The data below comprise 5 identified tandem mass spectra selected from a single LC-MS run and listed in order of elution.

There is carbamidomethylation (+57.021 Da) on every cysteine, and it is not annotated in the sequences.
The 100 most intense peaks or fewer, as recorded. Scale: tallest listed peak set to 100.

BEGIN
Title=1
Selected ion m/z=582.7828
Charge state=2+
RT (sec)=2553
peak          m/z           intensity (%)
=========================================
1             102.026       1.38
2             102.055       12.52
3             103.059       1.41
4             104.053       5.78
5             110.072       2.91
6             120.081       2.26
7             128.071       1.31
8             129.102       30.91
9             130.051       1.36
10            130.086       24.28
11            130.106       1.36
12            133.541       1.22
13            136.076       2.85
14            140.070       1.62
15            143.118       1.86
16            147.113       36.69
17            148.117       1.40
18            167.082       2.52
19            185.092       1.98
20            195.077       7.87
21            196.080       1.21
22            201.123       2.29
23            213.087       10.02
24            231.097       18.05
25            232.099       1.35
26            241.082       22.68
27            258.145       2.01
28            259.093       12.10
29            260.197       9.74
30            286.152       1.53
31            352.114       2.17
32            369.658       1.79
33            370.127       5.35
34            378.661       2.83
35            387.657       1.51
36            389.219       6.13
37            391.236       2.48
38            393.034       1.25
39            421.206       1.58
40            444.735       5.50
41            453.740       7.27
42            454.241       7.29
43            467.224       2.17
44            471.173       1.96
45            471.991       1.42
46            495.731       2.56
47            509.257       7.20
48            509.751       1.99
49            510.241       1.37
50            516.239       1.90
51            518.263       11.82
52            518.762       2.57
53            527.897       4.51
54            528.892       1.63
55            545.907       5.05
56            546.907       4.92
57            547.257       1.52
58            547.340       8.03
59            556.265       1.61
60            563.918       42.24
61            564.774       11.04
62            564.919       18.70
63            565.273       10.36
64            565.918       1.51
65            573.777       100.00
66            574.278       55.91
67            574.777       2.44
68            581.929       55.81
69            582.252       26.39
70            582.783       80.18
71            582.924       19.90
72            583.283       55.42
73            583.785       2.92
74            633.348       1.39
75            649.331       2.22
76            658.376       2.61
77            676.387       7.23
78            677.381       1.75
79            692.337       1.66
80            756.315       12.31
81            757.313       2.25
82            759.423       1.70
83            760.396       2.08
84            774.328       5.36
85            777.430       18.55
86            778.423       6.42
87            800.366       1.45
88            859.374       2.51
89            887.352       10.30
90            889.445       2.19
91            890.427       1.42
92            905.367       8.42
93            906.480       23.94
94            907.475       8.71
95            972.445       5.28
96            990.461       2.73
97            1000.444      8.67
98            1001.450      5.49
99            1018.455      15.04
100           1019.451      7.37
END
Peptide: EEETERMLK
Estimated confidence: confident, 99%
Not ruled out: n/a
Peak assignments: 102.06 a1, 103.06 a1 13C, 104.05 imm(M), 129.10 y1-18, 130.09 y1-17, 130.11 y1-18 13C, 147.11 y1, 148.12 y1 13C, 231.10 a2, 232.10 a2 13C, 241.08 b2-18, 259.09 b2, 260.20 y2, 286.15 internal-ER, 370.13 b3-18, 378.66 b6-18^2+, 389.22 y6^2+, 391.24 y3, 444.74 y7-18^2+, 453.74 y7^2+, 454.24 y7^2+ 13C, 471.17 b4-18, 509.26 y8-18^2+, 509.75 y8-17^2+, 516.24 internal-ETER, 518.26 y8^2+, 518.76 y8^2+ 13C, 547.34 y4, 573.78 prec-18^2+, 574.28 prec-18^2+ 13C, 574.78 prec-18^2+ 13C2, 582.78 prec^2+, 583.28 prec^2+ 13C, 583.79 prec^2+ 13C2, 658.38 y5-18, 676.39 y5, 756.32 b6-18, 757.31 b6-18 13C, 759.42 y6-18, 760.40 y6-17, 774.33 b6, 777.43 y6, 887.35 b7-18, 889.45 y7-17, 905.37 b7, 906.48 y7, 990.46 a8, 1000.44 b8-18, 1001.45 b8-18 13C, 1018.46 b8, 1019.45 b8 13C

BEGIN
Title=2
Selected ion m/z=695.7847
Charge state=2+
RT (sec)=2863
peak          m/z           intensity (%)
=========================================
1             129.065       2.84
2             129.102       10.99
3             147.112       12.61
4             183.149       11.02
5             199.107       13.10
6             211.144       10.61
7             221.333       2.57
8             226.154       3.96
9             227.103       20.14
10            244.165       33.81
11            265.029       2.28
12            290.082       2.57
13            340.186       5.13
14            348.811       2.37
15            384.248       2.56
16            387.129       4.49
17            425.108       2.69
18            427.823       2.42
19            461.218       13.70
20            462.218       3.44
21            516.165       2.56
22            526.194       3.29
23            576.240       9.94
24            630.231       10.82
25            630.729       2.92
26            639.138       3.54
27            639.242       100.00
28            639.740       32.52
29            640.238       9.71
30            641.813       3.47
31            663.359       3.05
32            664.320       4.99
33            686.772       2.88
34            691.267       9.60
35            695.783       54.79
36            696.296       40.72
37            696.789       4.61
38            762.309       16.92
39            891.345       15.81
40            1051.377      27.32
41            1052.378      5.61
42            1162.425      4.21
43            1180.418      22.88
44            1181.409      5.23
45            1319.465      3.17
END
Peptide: LPECEADDGCPK
Estimated confidence: confident, 99%
Not ruled out: n/a
Peak assignments: 129.10 y1-18, 147.11 y1, 183.15 a2, 199.11 internal-PE-28, 211.14 b2, 226.15 y2-18, 227.10 internal-PE, 244.17 y2, 290.08 internal-EC, 340.19 b3, 461.22 y4, 462.22 y4 13C, 526.19 y9^2+, 576.24 y5, 630.23 y11-18^2+, 630.73 y11-18^2+ 13C, 639.24 y11^2+, 639.74 y11^2+ 13C, 640.24 y11^2+ 13C2, 686.77 prec-18^2+, 691.27 y6, 695.78 prec^2+, 762.31 y7, 891.35 y8, 1051.38 y9, 1052.38 y9 13C, 1162.43 y10-18, 1180.42 y10

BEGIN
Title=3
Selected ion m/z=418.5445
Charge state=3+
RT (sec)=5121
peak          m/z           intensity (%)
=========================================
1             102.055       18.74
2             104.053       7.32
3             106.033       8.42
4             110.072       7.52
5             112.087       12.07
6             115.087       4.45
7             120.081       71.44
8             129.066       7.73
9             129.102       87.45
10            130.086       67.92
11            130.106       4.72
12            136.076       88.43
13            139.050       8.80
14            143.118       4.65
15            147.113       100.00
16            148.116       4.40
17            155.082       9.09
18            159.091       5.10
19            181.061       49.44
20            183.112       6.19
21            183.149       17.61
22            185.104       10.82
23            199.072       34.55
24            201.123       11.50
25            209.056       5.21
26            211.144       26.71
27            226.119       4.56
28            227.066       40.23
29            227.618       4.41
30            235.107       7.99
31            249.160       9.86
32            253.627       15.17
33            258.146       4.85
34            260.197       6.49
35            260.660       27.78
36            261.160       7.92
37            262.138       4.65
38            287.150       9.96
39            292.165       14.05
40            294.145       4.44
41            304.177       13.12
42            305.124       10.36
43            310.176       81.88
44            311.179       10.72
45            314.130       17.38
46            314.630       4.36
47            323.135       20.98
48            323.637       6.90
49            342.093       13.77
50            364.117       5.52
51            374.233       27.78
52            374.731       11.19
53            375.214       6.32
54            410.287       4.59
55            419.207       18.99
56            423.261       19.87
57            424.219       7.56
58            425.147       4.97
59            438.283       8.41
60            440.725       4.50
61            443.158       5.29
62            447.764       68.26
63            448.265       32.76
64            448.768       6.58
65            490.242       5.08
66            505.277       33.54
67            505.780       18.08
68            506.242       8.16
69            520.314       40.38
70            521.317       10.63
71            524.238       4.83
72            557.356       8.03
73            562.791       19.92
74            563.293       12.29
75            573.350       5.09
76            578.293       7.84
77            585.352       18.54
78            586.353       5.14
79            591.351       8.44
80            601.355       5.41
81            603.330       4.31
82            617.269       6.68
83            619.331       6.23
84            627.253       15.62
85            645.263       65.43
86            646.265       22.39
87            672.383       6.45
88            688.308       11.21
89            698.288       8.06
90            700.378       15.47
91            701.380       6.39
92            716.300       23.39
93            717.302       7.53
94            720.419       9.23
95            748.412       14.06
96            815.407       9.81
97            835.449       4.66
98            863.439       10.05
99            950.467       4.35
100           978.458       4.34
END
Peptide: EDDFRAPLYK
Estimated confidence: confident, 99%
Not ruled out: n/a
Peak assignments: 102.06 a1, 112.09 imm(R-17), 120.08 imm(F), 129.10 y1-18, 130.09 y1-17, 130.11 y1-18 13C, 136.08 imm(Y), 147.11 y1, 148.12 y1 13C, 183.15 internal-PL-28, 211.14 internal-PL, 227.07 b2-18, 260.66 y4^2+, 261.16 y4^2+ 13C, 292.17 y2-18, 304.18 internal-FR, 310.18 y2, 311.18 y2 13C, 323.14 b5-18^2+, 323.64 b5-18^2+ 13C, 342.09 b3-18, 374.23 y6^2+, 374.73 y6^2+ 13C, 375.21 internal-FRA, 419.21 internal-DFR, 423.26 y3, 438.28 internal-RAPL, 447.76 y7^2+, 448.27 y7^2+ 13C, 448.77 y7^2+ 13C2, 490.24 internal-DFRA, 505.28 y8^2+, 505.78 y8^2+ 13C, 520.31 y4, 521.32 y4 13C, 562.79 y9^2+, 563.29 y9^2+ 13C, 591.35 y5, 645.26 b5-18, 646.27 b5-18 13C, 716.30 b6-18, 717.30 b6-18 13C

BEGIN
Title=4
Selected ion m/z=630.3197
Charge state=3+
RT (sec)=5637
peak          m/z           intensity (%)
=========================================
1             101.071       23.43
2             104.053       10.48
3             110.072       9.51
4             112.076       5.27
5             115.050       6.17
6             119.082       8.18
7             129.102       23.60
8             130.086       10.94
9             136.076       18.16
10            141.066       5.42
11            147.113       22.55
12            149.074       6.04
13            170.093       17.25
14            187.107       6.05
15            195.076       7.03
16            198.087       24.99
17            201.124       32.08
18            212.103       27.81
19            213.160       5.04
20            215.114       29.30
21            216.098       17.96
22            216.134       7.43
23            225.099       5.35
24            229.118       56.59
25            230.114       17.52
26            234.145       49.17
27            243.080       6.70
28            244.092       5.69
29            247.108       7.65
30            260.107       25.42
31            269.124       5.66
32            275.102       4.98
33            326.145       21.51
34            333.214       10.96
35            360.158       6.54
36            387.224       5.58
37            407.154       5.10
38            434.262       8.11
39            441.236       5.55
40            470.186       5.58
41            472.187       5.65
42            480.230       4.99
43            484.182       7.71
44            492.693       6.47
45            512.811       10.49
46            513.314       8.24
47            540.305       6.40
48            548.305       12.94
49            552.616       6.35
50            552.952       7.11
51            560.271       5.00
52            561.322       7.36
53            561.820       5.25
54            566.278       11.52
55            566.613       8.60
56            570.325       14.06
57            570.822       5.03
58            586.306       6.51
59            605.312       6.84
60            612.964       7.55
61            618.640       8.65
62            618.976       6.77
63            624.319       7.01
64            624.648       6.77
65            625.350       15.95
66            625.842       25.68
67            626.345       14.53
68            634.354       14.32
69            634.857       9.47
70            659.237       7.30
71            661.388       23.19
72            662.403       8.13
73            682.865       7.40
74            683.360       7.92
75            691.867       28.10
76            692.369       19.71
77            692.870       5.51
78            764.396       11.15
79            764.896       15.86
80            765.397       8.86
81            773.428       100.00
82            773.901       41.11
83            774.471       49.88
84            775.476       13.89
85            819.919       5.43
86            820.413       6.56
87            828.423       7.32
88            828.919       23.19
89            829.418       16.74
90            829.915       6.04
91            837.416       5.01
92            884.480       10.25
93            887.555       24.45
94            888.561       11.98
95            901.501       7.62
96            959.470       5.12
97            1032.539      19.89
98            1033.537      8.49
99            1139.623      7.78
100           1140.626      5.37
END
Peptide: GGTQYDQN(+0.98)HIILNTVSK
Estimated confidence: fairly confident, 95%
Not ruled out: n/a
Peak assignments: 101.07 imm(Q), 110.07 imm(H), 115.05 b2, 129.10 y1-18, 130.09 y1-17, 136.08 imm(Y), 147.11 y1, 187.11 internal-VS, 198.09 b3-18, 201.12 internal-TV, 212.10 internal-TQ-18, 216.10 b3, 216.13 y2-18, 230.11 internal-TQ, 234.15 y2, 244.09 internal-DQ, 326.15 b4-18, 333.21 y3, 407.15 internal-QYD, 434.26 y4, 492.69 b9-18^2+, 512.81 y9^2+, 513.31 y9^2+ 13C, 548.31 y5, 561.32 y10-18^2+, 561.82 y10-18^2+ 13C, 570.33 y10^2+, 570.82 y10^2+ 13C, 624.32 prec-18^3+, 624.65 prec-18^3+ 13C, 625.35 y11-18^2+, 625.84 y11-17^2+, 626.35 y11-17^2+ 13C, 634.35 y11^2+, 634.86 y11^2+ 13C, 661.39 y6, 682.87 y12-18^2+, 683.36 y12-17^2+, 691.87 y12^2+, 692.37 y12^2+ 13C, 692.87 y12^2+ 13C2, 764.40 y13-18^2+, 764.90 y13-18^2+ 13C, 765.40 y13-18^2+ 13C2, 774.47 y7, 775.48 y7 13C, 828.42 y14-18^2+, 828.92 y14-17^2+, 829.42 y14-17^2+ 13C, 829.92 y14-17^2+ 13C2, 887.56 y8, 888.56 y8 13C

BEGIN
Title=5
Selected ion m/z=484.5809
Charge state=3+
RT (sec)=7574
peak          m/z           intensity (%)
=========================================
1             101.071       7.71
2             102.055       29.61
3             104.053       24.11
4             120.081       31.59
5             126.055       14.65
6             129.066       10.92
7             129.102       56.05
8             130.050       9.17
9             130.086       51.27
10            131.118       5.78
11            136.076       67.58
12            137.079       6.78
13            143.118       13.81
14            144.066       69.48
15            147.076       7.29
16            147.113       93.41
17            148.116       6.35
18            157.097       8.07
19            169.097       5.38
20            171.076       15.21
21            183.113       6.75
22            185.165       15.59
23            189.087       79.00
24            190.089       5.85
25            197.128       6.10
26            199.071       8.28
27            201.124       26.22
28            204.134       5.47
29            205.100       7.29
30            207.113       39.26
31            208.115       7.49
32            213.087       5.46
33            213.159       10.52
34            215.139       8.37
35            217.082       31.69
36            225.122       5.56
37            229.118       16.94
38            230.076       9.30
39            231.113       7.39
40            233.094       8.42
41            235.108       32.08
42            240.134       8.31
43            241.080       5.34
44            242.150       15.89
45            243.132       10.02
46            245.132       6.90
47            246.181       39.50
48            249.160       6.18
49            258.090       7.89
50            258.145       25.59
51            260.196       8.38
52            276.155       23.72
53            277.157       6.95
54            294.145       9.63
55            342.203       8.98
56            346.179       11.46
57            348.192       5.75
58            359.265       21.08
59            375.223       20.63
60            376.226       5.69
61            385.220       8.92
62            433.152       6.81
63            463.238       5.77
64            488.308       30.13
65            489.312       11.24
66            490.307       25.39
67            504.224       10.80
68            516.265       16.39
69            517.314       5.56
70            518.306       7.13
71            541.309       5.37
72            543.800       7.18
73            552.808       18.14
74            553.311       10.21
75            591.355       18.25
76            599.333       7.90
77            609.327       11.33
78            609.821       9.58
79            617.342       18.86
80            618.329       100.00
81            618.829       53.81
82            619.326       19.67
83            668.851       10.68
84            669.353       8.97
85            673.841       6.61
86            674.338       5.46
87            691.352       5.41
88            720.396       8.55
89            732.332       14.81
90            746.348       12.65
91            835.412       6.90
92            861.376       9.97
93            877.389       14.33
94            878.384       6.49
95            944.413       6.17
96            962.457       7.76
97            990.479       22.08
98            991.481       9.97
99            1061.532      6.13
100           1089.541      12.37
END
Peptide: DTMRLDETMLVK
Estimated confidence: confident, 99%
Not ruled out: n/a
Peak assignments: 102.06 imm(E), 104.05 imm(M), 129.10 y1-18, 130.09 y1-17, 147.11 y1, 148.12 y1 13C, 189.09 a2, 190.09 a2 13C, 199.07 b2-18, 217.08 b2, 246.18 y2, 346.18 internal-TML, 359.27 y3, 385.22 internal-RLD, 490.31 y4, 504.22 b4, 543.80 y9-18^2+, 552.81 y9^2+, 553.31 y9^2+ 13C, 591.36 y5, 609.33 y10-18^2+, 609.82 y10-17^2+, 618.33 y10^2+, 618.83 y10^2+ 13C, 619.33 y10^2+ 13C2, 668.85 y11^2+, 669.35 y11^2+ 13C, 720.40 y6, 732.33 b6, 861.38 b7, 944.41 b8-18

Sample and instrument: This one is from Homo sapiens. Conditions of this sample: material: colorectal tissue, microdissected cells (FFPE); clinical group: adenoma. Proteins were proteolysed with trypsin. Peptides were fragmented with HCD.